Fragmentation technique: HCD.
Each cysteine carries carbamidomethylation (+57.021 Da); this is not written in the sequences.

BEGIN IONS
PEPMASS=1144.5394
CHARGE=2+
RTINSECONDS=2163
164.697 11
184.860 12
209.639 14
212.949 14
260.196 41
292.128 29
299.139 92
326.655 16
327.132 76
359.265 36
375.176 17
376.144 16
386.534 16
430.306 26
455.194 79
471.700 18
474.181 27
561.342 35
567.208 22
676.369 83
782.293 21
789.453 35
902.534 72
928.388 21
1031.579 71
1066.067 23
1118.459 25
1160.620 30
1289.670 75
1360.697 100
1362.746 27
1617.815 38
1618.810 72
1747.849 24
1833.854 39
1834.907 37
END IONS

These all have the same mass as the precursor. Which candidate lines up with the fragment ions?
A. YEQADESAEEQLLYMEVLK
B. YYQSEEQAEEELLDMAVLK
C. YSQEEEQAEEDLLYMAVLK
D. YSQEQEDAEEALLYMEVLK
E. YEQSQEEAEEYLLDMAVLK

YYQSEEQAEEELLDMAVLK, choice B. The b and y ions that match come to 2 for A, 15 for B, 4 for C, 2 for D and 7 for E.

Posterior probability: 0.99
Interpreted peaks: y2 at 260.196, YQ internal at 292.128, a2 at 299.139, b2 at 327.132, y3 at 359.265, y4 at 430.306, b3 at 455.194, QSEE internal at 474.181, y5 at 561.342, y6 at 676.369, b6-18 at 782.293, y7 at 789.453, y8 at 902.534, y9 at 1031.579, y10 at 1160.620, y11 at 1289.670, y12 at 1360.697, y14 at 1617.815, y14+i at 1618.810, y16 at 1833.854